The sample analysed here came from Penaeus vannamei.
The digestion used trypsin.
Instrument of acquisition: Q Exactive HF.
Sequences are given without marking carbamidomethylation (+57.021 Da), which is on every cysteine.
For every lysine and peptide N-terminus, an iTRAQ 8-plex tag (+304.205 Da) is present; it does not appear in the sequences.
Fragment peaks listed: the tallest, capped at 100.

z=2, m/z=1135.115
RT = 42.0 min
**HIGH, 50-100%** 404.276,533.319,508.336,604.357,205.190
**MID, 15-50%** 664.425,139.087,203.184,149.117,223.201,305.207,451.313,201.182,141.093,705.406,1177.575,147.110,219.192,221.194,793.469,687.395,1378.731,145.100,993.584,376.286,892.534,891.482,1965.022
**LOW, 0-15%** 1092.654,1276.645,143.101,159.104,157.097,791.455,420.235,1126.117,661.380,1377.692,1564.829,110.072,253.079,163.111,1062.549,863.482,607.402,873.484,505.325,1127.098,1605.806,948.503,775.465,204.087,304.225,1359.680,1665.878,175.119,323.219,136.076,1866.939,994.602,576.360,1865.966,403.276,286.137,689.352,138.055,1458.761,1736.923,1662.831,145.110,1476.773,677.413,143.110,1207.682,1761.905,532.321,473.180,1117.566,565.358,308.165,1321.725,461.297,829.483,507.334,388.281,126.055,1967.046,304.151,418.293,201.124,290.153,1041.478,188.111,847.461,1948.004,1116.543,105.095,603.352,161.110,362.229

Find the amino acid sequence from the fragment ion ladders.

Taking the precursor at m/z 1135.115 with its charge of 2+, we get a neutral mass of 2268.215 Da.

Beginning at water plus a proton (19.018), read the y ions from the C-terminus:
y1 451.313: +432.295 = K(+304.21)
y2 508.336: +57.023 = G
y3 607.402: +99.066 = V
y4 664.425: +57.023 = G
y5 793.469: +129.044 = E
y6 892.534: +99.065 = V
y7 993.584: +101.050 = T
y8 1092.654: +99.070 = V
y9 1207.682: +115.028 = D
y10 1321.725: +114.043 = N
y11 1378.731: +57.006 = G
y12 1564.829: +186.098 = W
y13 1665.878: +101.049 = T
y14 1736.923: +71.045 = A
y15 1865.966: +129.043 = E
Subtract the last y ion from the whole peptide (MH+): 403.26 = V with the terminal +304.21

b series, reading in from the N-terminus, initial value a proton (1.007):
b1 404.276: +403.269 = V with the terminal +304.21
b2 533.319: +129.043 = E
b3 604.357: +71.038 = A
b4 705.406: +101.049 = T
b5 891.482: +186.076 = W
b6 948.503: +57.021 = G
b7 1062.549: +114.046 = N
b8 1177.575: +115.026 = D
b9 1276.645: +99.070 = V
b10 1377.692: +101.047 = T
b11 1476.773: +99.081 = V
b12 1605.806: +129.033 = E
b13 1662.831: +57.025 = G
b14 1761.905: +99.074 = V
From the last b ion to the whole peptide (MH+ - H2O): 489.31 = perhaps G + K(+304.21) (order unknown)

Assigned peptide VEATWGNDVTVEGVGK, theoretical mass 2268.221 Da.

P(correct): 99%
Explained peaks: {"y_1": 451.313, "y_2": 508.336, "y_3": 607.402, "y_4": 664.425, "y_5": 793.469, "y_6": 892.534, "y_7": 993.584, "y_8": 1092.654, "y_9": 1207.682, "y_10": 1321.725, "y_11": 1378.731, "y_12": 1564.829, "y_13": 1665.878, "y_14": 1736.923, "y_15": 1865.966, "b_1": 404.276, "b_2": 533.319, "b_3": 604.357, "b_4": 705.406, "b_5": 891.482, "b_6": 948.503, "b_7": 1062.549, "b_8": 1177.575, "b_9": 1276.645, "b_10": 1377.692, "b_11": 1476.773, "b_12": 1605.806, "b_13": 1662.831, "b_14": 1761.905, "y_5-H2O": 775.465, "b_4-H2O": 687.395, "b_5-H2O": 873.484, "b_10-H2O": 1359.680, "b_11-H2O": 1458.761, "a_1": 376.286, "a_2": 505.325, "a_3": 576.360, "a_4": 677.413, "parent-H2O(2+)": 1126.117, "internal GV": 157.097, "internal VT": 201.124, "internal VEG": 286.137, "internal WGND": 473.180}